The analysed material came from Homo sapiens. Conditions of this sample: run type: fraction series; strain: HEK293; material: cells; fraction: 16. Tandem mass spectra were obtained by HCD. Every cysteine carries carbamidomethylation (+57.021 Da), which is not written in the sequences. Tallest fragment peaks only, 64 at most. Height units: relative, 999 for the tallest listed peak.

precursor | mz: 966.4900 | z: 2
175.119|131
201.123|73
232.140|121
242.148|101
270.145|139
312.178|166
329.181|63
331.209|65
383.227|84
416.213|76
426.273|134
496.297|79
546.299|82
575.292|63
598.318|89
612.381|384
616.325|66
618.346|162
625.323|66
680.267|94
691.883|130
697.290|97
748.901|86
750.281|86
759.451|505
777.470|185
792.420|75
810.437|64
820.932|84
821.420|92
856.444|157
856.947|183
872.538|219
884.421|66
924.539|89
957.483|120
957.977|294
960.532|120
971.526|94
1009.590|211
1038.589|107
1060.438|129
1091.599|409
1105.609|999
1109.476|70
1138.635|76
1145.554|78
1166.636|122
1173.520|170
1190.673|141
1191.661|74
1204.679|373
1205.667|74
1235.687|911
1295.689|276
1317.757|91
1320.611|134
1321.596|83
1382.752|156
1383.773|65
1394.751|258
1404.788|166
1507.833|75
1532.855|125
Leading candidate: GYAGSNFPEHIFPALVGR
Estimated confidence: confident, 99%
Not ruled out: none close
Mods: none | Formula: C90H130N24O24 | Calculated monoisotopic mass: 1930.9690 Da | Explained intensity: 45% | Protein match: Actin-related protein 2 (ACTR2, P61160) | Residues: 21-38 | Taxon: Homo sapiens
Identified fragments: 175.119 is y1 | 232.140 is y2 | 331.209 is y3 | 612.381 is y6 | 759.451 is y7 | 872.538 is y8 | 1009.590 is y9 | 1138.635 is y10 | 1235.687 is y11 | 618.346 is y11++ | 1382.752 is y12 | 691.883 is y12++ | 748.901 is y13++ | 792.420 is y14++ | 820.932 is y15++ | 856.444 is y16++ | 697.290 is b7 | 1060.438 is b10 | 1173.520 is b11 | 1320.611 is b12 | 680.267 is b7-NH3 | 957.483 is precursor-H2O++ | 957.977 is precursor-NH3++ | 856.947 is y16++ 13C